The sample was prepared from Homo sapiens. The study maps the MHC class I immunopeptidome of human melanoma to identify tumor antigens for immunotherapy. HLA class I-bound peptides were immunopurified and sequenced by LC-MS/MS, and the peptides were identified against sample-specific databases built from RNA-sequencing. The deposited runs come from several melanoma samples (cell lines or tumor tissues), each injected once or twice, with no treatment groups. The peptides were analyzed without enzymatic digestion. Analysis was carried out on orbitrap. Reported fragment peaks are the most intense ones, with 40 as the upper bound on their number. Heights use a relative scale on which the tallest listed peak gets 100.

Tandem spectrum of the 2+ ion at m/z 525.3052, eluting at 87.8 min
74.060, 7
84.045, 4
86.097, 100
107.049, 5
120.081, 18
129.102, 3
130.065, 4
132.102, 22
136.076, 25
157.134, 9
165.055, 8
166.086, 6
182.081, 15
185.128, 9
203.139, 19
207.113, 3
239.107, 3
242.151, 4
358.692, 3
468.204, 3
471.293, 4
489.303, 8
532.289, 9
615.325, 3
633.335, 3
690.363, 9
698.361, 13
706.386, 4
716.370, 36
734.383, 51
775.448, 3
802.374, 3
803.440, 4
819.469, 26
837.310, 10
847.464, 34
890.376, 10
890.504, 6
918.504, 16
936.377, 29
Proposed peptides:
1. RFIDTTLAI (confidence 95%)
Molecular formula: C48H80N12O14
Calculated mass: 1048.5917 Da
Error: +4.0 ppm
Intensity explained: 67%
Protein: Mitochondrial import inner membrane translocase subunit Tim8 B (TIMM8B, Q9Y5J9)
Location: 62-70
Measured neutral mass: 1048.596 Da
Assignments:
imm. T	74.06
imm. L/I	86.10
imm. F	120.08
y1	132.10
y2-H2O	185.13
y2	203.14
b6-H2O²⁺	358.69
b4	532.29
b5-H2O	615.33
b5	633.34
a6	706.39
b6-H2O	716.37
b6	734.38
a7	819.47
b7	847.46
a8	890.50
b8	918.50